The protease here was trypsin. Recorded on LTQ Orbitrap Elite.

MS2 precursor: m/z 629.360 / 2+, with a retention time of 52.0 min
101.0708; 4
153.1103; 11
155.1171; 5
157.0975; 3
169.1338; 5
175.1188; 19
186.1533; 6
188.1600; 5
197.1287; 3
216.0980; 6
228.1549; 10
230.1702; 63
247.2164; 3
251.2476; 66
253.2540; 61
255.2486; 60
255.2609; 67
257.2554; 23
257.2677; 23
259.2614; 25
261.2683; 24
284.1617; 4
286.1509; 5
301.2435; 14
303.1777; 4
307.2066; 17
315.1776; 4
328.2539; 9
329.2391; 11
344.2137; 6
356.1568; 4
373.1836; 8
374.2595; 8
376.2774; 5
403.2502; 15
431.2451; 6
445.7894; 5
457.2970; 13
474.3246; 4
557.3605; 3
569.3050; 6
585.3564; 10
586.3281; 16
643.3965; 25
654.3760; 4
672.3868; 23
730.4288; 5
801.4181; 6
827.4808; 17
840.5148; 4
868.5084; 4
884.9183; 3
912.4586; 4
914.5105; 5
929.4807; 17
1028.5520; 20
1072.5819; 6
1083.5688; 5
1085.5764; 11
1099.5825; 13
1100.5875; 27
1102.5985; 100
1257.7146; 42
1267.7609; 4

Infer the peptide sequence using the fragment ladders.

Precursor m/z = 629.360, charge = 2+, neutral mass = 1256.705 Da.

y ions, from the C-terminus, starting at water plus a proton (19.018):
y1 175.1188: +156.1010 = R
y2 303.1777: +128.0589 = Q
y? 586.3281: +283.1504 = tentatively P + W, order unknown
y? 801.4181: +215.0900 = tentatively N + T, or Q + S, order unknown
y? 929.4807: +128.0626 = Q
Remaining mass between the last y ion and MH+: 328.23 = V with the terminal +229.16

b series read N-terminus first; origin at a proton (1.007):
b1 329.2391: +328.2318 = V with the terminal +229.16
b2 457.2970: +128.0579 = Q
b3 585.3564: +128.0594 = Q
b4 672.3868: +87.0304 = S
b6 868.5084: +196.1216 = tentatively P + V, order unknown
Gap between the last b ion and the whole peptide (MH+, less water): 371.19 = residues not identified by this step

Joining the ladders at b 868.5084 and y 303.1777: 87.03 = S

From these steps alone: (tmt)-VQQS<gap 196.1216>SQR.

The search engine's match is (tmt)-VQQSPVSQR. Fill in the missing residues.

The gap of 196.1216 is PV, calculated 196.121.
The whole peptide comes to 1256.704 Da, against 1256.705 measured.

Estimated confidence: firm, 99%
Fragment ions:
101.07 → imm(Q)
175.12 → y1+
230.17 → whole tag
286.15 → y2-NH3+
301.24 → a1+
303.18 → y2+
329.24 → b1+
373.18 → y3-NH3+
457.30 → b2+
557.36 → a3+
569.31 → y5-NH3+
585.36 → b3+
586.33 → y5+
654.38 → b4-H2O+
672.39 → b4+
801.42 → y7+
840.51 → a6+
868.51 → b6+
912.46 → y8-NH3+
929.48 → y8+
1257.71 → parent+